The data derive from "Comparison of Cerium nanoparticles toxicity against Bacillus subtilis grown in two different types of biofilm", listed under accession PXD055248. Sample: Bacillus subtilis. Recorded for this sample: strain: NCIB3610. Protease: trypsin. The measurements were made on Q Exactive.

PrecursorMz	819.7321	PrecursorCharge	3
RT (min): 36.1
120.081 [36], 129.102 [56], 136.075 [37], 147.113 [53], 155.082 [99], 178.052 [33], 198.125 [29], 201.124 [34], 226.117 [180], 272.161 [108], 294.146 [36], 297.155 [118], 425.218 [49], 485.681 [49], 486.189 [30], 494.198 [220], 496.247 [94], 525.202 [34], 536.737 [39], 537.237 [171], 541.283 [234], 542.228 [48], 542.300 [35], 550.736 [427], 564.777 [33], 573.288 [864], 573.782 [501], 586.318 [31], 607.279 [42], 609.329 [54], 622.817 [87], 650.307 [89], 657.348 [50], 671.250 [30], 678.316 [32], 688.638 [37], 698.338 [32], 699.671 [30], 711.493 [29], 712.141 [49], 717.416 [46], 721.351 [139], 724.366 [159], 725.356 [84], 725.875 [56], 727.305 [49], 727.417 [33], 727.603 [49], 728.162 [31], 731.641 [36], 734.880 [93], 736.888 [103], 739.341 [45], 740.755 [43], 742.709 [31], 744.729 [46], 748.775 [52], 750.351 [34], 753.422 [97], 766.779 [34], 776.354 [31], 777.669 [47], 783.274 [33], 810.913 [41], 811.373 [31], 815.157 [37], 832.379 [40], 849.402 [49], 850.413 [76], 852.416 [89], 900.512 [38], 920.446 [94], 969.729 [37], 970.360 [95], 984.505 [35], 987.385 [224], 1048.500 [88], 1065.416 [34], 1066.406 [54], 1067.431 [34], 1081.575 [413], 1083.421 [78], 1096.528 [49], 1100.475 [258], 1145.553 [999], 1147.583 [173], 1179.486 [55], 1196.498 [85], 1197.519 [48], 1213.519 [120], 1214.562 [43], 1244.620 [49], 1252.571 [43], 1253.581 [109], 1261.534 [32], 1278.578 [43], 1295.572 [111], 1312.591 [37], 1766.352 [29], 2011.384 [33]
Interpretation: ANNNSGNSNNLLVPGAAQAIDQM[Oxidation]K
Posterior probability: 99%
Next best: n/a
Chemical formula: C99H165N33O38S | Error: +1.2 ppm | Bonds covered: 13 of 23 | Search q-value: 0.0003 | Organism: Bacillus subtilis | Observed mass: 2456.174 Da | Order not fixed by the main ion series: A1-N10, D21-Q22
Identified fragments: 129.102 -> y1-H2O, 147.113 -> y1, 226.117 -> internal PGA, 294.146 -> y2, 297.155 -> internal PGAA, 425.218 -> y7(2+), 496.247 -> y9(2+), 537.237 -> y4, 541.283 -> y11-CH4SO(2+), 564.777 -> y11-NH3(2+), 573.288 -> y11(2+), 586.318 -> y5-CH4SO, 622.817 -> y12(2+), 650.307 -> y5, 721.351 -> y6, 832.379 -> y7-NH3, 849.402 -> y7, 920.446 -> y8, 970.360 -> b10-NH3, 984.505 -> y10-CH4SO, 987.385 -> b10, 1048.500 -> y10, 1100.475 -> b11, 1145.553 -> y11, 1244.620 -> y12, 1295.572 -> b13-NH3